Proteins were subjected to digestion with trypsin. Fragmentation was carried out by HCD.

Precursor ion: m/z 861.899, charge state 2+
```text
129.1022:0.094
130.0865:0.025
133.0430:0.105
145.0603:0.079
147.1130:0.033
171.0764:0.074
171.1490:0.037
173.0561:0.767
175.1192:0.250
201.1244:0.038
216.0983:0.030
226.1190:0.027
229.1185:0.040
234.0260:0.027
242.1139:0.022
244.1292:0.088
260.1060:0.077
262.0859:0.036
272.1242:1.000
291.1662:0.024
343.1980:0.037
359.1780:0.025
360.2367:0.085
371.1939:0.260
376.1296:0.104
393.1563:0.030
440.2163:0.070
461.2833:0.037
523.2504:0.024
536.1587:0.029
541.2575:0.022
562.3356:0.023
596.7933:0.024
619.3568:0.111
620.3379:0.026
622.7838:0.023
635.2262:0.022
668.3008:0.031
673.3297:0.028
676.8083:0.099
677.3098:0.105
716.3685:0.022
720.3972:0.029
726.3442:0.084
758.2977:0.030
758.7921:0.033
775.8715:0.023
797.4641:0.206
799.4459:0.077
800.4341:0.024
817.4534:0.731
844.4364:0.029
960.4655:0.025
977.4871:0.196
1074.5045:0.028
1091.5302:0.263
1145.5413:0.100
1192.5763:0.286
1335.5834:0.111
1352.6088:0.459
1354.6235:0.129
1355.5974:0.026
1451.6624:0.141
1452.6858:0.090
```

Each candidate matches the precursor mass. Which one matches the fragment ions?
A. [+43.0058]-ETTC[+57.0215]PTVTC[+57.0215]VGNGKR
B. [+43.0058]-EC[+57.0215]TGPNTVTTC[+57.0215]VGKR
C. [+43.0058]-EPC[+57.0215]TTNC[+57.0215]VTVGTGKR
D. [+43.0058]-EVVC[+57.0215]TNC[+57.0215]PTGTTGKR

[+43.0058]-EVVC[+57.0215]TNC[+57.0215]PTGTTGKR, choice D. How many b and y ions match? 4 for A, 4 for B, 5 for C and 19 for D.

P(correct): 99%
Assigned peaks:
mz,ion
272.12,b2
173.06,b1
817.45,y8
1352.61,y12
1192.58,y11
1091.53,y10
371.19,b3
175.12,y1
977.49,y9
1451.66,y13
1335.58,y12-17
619.36,y6
133.04,immonium C(cam)
677.31,y12^2+ M+1
376.13,int. C[+57.0215]TN
676.81,y12^2+
244.13,a2
360.24,y3
726.34,y13^2+
145.06,a1
799.45,y8-18
260.11,int. VC[+57.0215]
343.20,a3
461.28,y4
262.09,int. C[+57.0215]T
668.30,y12-17^2+
216.10,int. TN
536.16,int. C[+57.0215]TNC[+57.0215]
720.40,y7
1074.50,y10-17
359.18,int. VVC[+57.0215]
960.47,y9-17
596.79,y11^2+
800.43,y8-17
562.34,y5
775.87,y14^2+